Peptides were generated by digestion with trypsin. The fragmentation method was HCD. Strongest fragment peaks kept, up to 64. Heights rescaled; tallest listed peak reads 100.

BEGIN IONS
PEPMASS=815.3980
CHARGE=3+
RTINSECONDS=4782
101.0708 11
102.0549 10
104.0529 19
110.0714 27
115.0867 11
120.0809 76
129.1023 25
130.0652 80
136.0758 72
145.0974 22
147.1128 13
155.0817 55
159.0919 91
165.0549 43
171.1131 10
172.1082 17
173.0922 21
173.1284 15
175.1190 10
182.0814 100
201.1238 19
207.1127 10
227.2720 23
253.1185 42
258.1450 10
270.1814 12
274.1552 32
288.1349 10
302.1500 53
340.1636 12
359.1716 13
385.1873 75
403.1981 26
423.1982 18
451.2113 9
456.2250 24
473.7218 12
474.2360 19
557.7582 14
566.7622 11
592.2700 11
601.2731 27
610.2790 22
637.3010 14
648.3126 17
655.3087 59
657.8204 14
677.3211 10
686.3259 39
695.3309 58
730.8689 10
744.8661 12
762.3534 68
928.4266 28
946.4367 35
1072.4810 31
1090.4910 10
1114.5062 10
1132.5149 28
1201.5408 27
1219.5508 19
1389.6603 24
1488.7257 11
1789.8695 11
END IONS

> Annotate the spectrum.
182.0814 [y1], 253.1185 [y2], 655.3087 [y6], 171.1131 [b2], 423.1982 [b4], 648.3126 [b6], 762.3534 [b7], 946.4367 [b9], 473.7218 [b9^2], 1132.5149 [b10], 566.7622 [b10^2], 1219.5508 [b11], 610.2790 [b11^2], 1389.6603 [b13], 695.3309 [b13^2], 1488.7257 [b14], 744.8661 [b14^2], 1789.8695 [b17], 637.3010 [y6-H2O], 928.4266 [b9-H2O], 1114.5062 [b10-H2O], 557.7582 [b10-H2O^2], 1201.5408 [b11-H2O], 601.2731 [b11-H2O^2], 657.8204 [b12-H2O^2], 686.3259 [b13-H2O^2], 258.1450 [a3], 145.0974 [internal TA-CO], 155.0817 [internal PG], 173.0922 [internal TA], 173.1284 [internal SL-CO], 201.1238 [internal SL], 270.1814 [internal LGV], 302.1500 [internal PGF], 340.1636 [internal PQN], 403.1981 [internal PGFT], 474.2360 [internal SWSL], 101.0708 [Imm-Q], 104.0529 [Imm-M], 110.0714 [Imm-H], 120.0809 [Imm-F], 136.0758 [Imm-Y], 159.0919 [Imm-W]

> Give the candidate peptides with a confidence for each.
LGDHPQNPSWSLGVLGMPGFTAY, 0.99